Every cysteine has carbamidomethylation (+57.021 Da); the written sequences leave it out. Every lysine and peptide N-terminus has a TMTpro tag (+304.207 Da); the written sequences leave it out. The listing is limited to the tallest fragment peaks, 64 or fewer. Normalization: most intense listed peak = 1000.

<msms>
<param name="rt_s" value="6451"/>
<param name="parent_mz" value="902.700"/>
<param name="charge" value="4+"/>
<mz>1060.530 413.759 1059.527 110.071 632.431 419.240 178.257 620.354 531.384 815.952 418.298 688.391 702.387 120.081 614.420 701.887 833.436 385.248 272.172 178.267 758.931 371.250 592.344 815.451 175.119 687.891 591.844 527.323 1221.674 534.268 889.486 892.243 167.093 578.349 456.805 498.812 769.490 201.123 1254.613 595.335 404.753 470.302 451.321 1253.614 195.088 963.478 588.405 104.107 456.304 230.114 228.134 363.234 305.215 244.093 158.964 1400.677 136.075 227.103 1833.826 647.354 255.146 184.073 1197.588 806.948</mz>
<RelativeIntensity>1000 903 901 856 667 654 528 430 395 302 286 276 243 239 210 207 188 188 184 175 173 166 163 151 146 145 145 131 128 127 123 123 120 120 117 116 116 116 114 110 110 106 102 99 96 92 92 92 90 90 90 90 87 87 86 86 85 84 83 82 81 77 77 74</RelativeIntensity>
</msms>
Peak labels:
y1	175.119
y2	272.172
y3	419.240
y4	534.268
y5	647.354
y6	833.436
y8	1059.527
y10	1253.614
y11	1400.677
b1	418.298
b2	531.384
b3	632.431
b4	769.490
b4 2+	385.248
b5 2+	413.759
b6 2+	470.302
b7 2+	498.812
b8 2+	527.323
b9 2+	591.844
b10 2+	620.354
b11 2+	701.887
b13 2+	815.451
y2-NH3	255.146
b3-H2O	614.420
b5-H2O 2+	404.753
b20-H2O 2+	1197.588
int HG-CO	167.093
int HG	195.088
int PE	227.103
int LN	228.134
int NE	244.093
H immonium	110.071
F immonium	120.081
Y immonium	136.075
cleaved tag	305.215
b9 2+ M+1	592.344
b11 2+ M+1	702.387
y8 M+1	1060.530
y10 M+1	1254.613
Suggested sequence: LITHGLGGEGYLNFMGNEFGHPEWLDFPR
Est. probability: 99%
Modifications: only the fixed ones
Molecular formula: C161[13C]7H240N40[15N]2O45S
Theoretical neutral mass: 3606.7679 Da
Measured neutral mass: 3606.771 Da
Residues the ladder does not order: L12-N13, F14-E18, G20-H21, P22-E23

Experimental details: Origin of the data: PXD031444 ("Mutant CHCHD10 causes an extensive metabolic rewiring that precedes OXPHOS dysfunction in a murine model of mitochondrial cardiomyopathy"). The sample was obtained from Mus musculus. Digested with trypsin. Setup: Orbitrap Fusion Lumos, HCD.